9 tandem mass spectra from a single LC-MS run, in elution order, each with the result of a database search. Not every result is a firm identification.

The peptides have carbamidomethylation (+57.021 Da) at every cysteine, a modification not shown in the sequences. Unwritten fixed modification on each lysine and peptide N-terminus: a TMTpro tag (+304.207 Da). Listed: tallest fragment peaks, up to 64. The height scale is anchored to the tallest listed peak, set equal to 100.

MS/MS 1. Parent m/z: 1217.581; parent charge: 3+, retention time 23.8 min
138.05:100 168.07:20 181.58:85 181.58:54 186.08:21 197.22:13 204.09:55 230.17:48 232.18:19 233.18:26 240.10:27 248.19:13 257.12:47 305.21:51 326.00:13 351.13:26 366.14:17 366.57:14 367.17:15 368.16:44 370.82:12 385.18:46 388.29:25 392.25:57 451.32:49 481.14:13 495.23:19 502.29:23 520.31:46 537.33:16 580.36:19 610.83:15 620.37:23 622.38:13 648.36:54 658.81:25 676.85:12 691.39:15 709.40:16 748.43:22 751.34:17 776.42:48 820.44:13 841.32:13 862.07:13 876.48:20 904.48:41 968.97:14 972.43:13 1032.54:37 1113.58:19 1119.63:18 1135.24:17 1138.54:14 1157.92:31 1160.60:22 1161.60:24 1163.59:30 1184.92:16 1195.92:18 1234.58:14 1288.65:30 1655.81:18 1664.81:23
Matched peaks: 451.32: y1 +K, 580.36: y2 +E, 709.40: y3 +E, 392.25: b1 +S, 520.31: b2 +Q, 648.36: b3 +Q, 776.42: b4 +Q, 904.48: b5 +Q, 1032.54: b6 +Q, 1160.60: b7 +Q, 1288.65: b8 +Q, 691.39: y3-H2O, 820.44: y4-NH3, 610.83: y8-H3PO4++, 502.29: b2-H2O, 1655.81: b11-NH3, 620.37: a3, 748.43: a4, 876.48: a5, 385.18: int QQQ, 305.21: whole tag, 1161.60: b7 13C
Likeliest peptide: SQQQQQQQQQQQQQQM(ox)ARSS(ph)QEEK via the M+1 peak (uncertain, 50%); alternatively SQQQQQQQQQQQQQQM(ox)ARS(ph)SQEEK via the M+1 peak (uncertain, 45%)
Too few site-determining ions to place the modification firmly.
Neutral mass: 3649.721 Da (M+1 peak)

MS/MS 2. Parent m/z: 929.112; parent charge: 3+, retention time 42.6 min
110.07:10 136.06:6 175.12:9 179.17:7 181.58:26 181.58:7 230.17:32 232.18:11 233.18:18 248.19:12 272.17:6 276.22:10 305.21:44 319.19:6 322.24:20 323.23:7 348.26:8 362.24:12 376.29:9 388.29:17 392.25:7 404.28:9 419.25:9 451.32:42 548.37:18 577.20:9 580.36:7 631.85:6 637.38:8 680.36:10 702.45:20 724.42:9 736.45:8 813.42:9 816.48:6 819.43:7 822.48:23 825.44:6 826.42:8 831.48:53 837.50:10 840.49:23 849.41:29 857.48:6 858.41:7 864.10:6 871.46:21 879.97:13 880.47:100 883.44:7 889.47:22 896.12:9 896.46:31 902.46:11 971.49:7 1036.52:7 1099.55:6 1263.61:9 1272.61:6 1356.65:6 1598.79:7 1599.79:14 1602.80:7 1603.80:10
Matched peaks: 451.32: y1 +K, 580.36: y2 +E, 637.38: y3 +G, 319.19: y3++, 724.42: y4 +S, 362.24: b1 +G, 680.36: b9++, 1036.52: y7-H3PO4, 849.41: y12-H3PO4++, 896.12: prec-H3PO4+++, 305.21: whole tag, 896.46: prec-H3PO4+++ 13C
Likeliest peptide: GPPRNYQQNYQNS(ph)ESGEK via the M+1 peak (favoured, 70%); alternatively GPPRNYQQNY(ph)QNSESGEK via the M+1 peak (outside chance, 10%); alternatively GPPRNYQQNYQNSES(ph)GEK via the M+1 peak (outside chance, 5%)
Too few site-determining ions to place the modification firmly.
Neutral mass: 2784.314 Da (M+1 peak)

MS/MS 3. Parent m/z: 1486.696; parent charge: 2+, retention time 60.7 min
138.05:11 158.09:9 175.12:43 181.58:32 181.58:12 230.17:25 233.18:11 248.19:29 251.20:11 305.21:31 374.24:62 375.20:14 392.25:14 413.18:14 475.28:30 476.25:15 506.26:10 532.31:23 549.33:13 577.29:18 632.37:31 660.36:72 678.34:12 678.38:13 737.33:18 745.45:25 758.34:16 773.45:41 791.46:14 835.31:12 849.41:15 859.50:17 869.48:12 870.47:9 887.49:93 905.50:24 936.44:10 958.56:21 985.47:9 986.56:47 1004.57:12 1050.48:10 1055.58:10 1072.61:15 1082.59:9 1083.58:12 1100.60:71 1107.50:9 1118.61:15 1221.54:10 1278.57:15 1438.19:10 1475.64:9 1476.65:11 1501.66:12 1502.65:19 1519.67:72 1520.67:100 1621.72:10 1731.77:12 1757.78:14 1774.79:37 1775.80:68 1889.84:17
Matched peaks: 175.12: y1 +R, 375.20: y3 +AE, 476.25: y4 +T, 577.29: y5 +T, 678.34: y6 +T, 849.41: y8 +GN, 936.44: y9 +S, 1050.48: y11 +GG, 1107.50: y12 +G, 1221.54: y14 +GG, 1278.57: y15 +G, 1519.67: y18 +PGS, 1774.79: y21 +PGT, 392.25: b1 +S, 758.34: b4 +T(ph)GQ, 985.47: b6 +LN, 158.09: y1-NH3, 1501.66: y18-H2O, 1502.65: y18-NH3, 1757.78: y21-NH3, 475.28: b2-H3PO4, 532.31: b3-H3PO4, 660.36: b4-H3PO4, 773.45: b5-H3PO4, 887.49: b6-H3PO4, 986.56: b7-H3PO4, 1100.60: b8-H3PO4, 413.18: int PGSGGG, 305.21: whole tag, 1520.67: y18 13C, 1775.80: y21 13C
Likeliest peptide: ST(ph)GQLNVNPGTPGSGGGGGGSGNTTTAER (uncertain, 50%); alternatively S(ph)TGQLNVNPGTPGSGGGGGGSGNTTTAER (uncertain, 40%)
Too few site-determining ions to place the modification firmly.
Neutral mass: 2971.377 Da

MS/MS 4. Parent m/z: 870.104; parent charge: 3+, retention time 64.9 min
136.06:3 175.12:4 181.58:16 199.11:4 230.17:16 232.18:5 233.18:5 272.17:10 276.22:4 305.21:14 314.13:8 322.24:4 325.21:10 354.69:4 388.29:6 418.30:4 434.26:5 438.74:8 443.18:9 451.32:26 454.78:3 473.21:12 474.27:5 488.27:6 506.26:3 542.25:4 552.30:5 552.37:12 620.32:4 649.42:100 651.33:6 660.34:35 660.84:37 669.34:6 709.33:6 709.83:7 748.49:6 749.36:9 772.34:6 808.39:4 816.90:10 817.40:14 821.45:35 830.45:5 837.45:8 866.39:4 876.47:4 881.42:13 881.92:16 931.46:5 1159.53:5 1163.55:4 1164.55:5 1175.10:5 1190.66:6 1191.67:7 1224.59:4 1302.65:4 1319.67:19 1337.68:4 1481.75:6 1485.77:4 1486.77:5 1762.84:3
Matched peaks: 451.32: y1 +K, 552.37: y2 +T, 649.42: y3 +P, 325.21: y3++, 748.49: y4 +V, 1190.66: y8, 354.69: b3++ +SRC, 709.33: b9++, 876.47: b5-H3PO4, 438.74: b5-H3PO4++, 488.27: b6-H3PO4++, 552.30: b7-H3PO4++, 1319.67: b9-H3PO4, 660.34: b9-H3PO4++, 816.90: b12-H3PO4++, 881.42: b13-H3PO4++, 199.11: int PT, 314.13: int TDP, 443.18: int PTDE, 542.25: int PTDEV, 305.21: whole tag, 660.84: b9-H3PO4++ 13C, 709.83: b9++ 13C, 817.40: b12-H3PO4++ 13C, 881.92: b13-H3PO4++ 13C, 1191.67: y8 13C
Likeliest peptide: SRCVS(ph)VQTDPTDEVPTK via the M+1 peak (probable, 95%)
Mods: phosphorylation on S5; Intensity explained: 61%; Neutral mass: 2607.290 Da (M+1 peak)

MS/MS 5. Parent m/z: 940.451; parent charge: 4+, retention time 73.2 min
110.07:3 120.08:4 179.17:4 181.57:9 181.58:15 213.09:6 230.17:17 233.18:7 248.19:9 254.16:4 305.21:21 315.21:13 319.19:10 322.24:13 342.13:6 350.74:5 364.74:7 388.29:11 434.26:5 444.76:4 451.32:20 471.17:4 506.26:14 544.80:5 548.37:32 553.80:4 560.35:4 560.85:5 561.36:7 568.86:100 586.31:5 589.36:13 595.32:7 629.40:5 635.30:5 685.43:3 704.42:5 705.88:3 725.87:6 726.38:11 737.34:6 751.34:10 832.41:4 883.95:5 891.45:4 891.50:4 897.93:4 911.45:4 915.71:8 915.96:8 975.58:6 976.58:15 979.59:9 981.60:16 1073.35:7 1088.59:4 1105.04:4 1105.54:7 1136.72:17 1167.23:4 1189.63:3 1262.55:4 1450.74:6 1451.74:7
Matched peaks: 451.32: y1 +K, 548.37: y2 +P, 685.43: y3 +H, 1136.72: y7, 568.86: y7++, 1105.04: y16++, 560.35: y7-NH3++, 629.40: b3-H3PO4, 315.21: b3-H3PO4++, 364.74: b4-H3PO4++, 444.76: b5-H3PO4++, 1088.59: b7-H3PO4, 544.80: b7-H3PO4++, 1189.63: b8-H3PO4, 595.32: b8-H3PO4++, 635.30: b8-H2O++, 1450.74: b10-H3PO4, 725.87: b10-H3PO4++, 213.09: int PD, 254.16: int PR, 342.13: int PDE, 471.17: int PDEE, 589.36: int PRVVH, 110.07: imm(H), 120.08: imm(F), 305.21: whole tag, 560.85: y7-NH3++ 13C, 726.38: b10-H3PO4++ 13C, 1105.54: y16++ 13C, 1451.74: b10-H3PO4 13C
Likeliest peptide: RVS(ph)VCAETFNPDEEEEDNDPRVVHPK via the M+2 peak (probable, 90%)
Mods: phosphorylation on S3; Intensity explained: 56%; Neutral mass: 3757.775 Da (M+2 peak)

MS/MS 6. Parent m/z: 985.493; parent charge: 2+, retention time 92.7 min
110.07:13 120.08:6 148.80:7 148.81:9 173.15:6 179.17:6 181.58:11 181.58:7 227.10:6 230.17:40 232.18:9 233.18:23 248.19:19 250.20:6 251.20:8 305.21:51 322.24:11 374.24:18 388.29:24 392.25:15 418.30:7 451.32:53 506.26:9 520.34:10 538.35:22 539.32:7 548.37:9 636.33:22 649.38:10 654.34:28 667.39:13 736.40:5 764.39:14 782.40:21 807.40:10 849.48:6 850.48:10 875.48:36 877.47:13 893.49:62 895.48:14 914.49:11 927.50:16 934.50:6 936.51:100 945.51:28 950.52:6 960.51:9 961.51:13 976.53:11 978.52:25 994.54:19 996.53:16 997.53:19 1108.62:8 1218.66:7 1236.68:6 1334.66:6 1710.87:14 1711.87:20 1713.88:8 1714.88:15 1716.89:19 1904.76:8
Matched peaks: 451.32: y1 +K, 538.35: y2 +S, 667.39: y3 +E, 893.49: y5 +PE, 392.25: b1 +S, 539.32: b2 +F, 654.34: b3 +D, 782.40: b4 +Q, 895.48: b5 +L, 520.34: y2-H2O, 649.38: y3-H2O, 875.48: y5-H2O, 976.53: y6-H3PO4, 636.33: b3-H2O, 764.39: b4-H2O, 877.47: b5-H2O, 978.52: b6-H3PO4, 120.08: imm(F), 305.21: whole tag
Likeliest peptide: SFDQLT(ph)PEESK via the M+1 peak (secure, 99%)
Mods: phosphorylation on T6; Intensity explained: 41%; Neutral mass: 1968.971 Da (M+1 peak)

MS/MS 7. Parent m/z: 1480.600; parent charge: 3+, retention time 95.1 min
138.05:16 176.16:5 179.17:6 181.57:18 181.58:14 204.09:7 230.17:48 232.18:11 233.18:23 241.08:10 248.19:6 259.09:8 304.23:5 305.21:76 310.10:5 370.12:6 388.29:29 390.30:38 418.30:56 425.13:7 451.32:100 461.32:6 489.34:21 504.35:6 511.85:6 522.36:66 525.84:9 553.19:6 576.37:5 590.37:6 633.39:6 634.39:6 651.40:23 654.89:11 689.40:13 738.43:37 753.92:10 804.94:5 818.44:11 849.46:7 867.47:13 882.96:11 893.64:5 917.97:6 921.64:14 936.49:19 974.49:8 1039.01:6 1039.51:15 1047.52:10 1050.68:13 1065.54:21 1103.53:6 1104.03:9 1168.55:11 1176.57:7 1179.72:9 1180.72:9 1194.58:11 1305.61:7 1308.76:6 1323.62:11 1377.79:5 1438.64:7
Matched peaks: 451.32: y1 +K, 522.36: y2 +A, 651.40: y3 +E, 738.43: y4 +S, 867.47: y5 +E, 418.30: b1 +I, 489.34: b2 +A, 921.64: b3 +K, 461.32: b3++, 1050.68: b4 +E, 525.84: b4++, 1179.72: b5 +E, 590.37: b5++, 1308.76: b6 +E, 654.89: b6++, 504.35: y2-H2O, 633.39: y3-H2O, 849.46: y5-H2O, 936.49: y6-H3PO4, 1065.54: y7-H3PO4, 1194.58: y8-H3PO4, 1323.62: y9-H3PO4, 1438.64: y10-H3PO4, 1377.79: b7-H3PO4, 689.40: b7-H3PO4++, 753.92: b8-H3PO4++, 818.44: b9-H3PO4++, 882.96: b10-H3PO4++, 390.30: a1, 893.64: a3, 241.08: int EE-H2O, 259.09: int EE, 305.21: whole tag, 1180.72: b5 13C
Likeliest peptide: IAKEEES(ph)EEES(ph)NEEEEEDDEEES(ph)ESEAK (secure, 99%)
Mods: phosphorylation on S7, phosphorylation on S11 and phosphorylation on S23; Intensity explained: 68%; Neutral mass: 4438.778 Da

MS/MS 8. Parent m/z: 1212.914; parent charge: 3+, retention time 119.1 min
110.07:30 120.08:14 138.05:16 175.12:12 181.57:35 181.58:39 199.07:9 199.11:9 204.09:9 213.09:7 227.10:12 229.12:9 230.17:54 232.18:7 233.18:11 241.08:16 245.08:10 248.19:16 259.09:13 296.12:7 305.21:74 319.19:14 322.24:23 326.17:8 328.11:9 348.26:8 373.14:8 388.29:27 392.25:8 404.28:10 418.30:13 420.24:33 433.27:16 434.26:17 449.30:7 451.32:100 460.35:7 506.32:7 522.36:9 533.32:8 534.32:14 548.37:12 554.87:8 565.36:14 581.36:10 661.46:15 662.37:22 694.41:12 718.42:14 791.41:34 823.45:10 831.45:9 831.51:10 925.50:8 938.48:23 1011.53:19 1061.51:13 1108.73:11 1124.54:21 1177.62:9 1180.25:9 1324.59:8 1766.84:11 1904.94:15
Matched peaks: 451.32: y1 +K, 565.36: y2 +N, 694.41: y3 +E, 823.45: y4 +E, 1011.53: y6 +ST, 420.24: b1 +D, 533.32: b2 +L, 662.37: b3 +E, 791.41: b4 +E, 938.48: b5 +F, 1124.54: b7 +GE, 392.25: a1, 373.14: int ENE, 110.07: imm(H), 120.08: imm(F), 305.21: whole tag
Likeliest peptide: DLEEFGENEEEIVHS(ph)QELLSTEENK via the M+1 peak (probable, 85%)
Mods: phosphorylation on S15; Intensity explained: 40%; Neutral mass: 3635.720 Da (M+1 peak)

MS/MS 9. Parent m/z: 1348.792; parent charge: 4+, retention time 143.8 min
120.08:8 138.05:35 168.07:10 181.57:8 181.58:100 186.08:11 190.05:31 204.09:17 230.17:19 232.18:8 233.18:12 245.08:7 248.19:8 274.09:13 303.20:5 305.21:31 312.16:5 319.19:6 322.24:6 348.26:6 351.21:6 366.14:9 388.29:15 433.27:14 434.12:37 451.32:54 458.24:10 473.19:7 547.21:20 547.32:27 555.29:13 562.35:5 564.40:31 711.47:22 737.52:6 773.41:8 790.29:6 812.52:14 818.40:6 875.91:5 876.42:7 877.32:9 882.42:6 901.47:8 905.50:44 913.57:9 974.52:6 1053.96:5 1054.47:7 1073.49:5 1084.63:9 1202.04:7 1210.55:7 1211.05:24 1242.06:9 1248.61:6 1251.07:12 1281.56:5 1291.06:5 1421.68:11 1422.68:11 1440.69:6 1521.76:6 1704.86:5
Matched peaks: 451.32: y1 +K, 564.40: y2 +L, 711.47: y3 +F, 812.52: y4 +T, 913.57: y5 +T, 1084.63: y7 +GN, 433.27: b1 +Q, 547.32: b2 +N, 773.41: b4 +PE, 901.47: b5 +Q, 120.08: imm(F), 305.21: whole tag
Likeliest peptide: QNPEQS(ph)ADEDAEKNEEDS(ph)EGS(ph)S(ph)DEDEDEDGVGNTTFLK (favoured, 80%)
Neutral mass: 5391.139 Da

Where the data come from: The sample under study is from Mus musculus. Cells lysed in urea buffer, reduced, alkylated, digested with LysC and trypsin, TMTpro 16-plex labelled and pooled. Phosphopeptides enriched by sequential metal oxide affinity chromatography (SMOAC), basic reversed-phase fractionated, analysed on an Orbitrap Eclipse with HCD MS2 or SPS MS3. Experimental condition: material: bone marrow-derived macrophages. Cleavage enzyme: trypsin. Instrument used: Orbitrap Eclipse. Fragmentation used: HCD.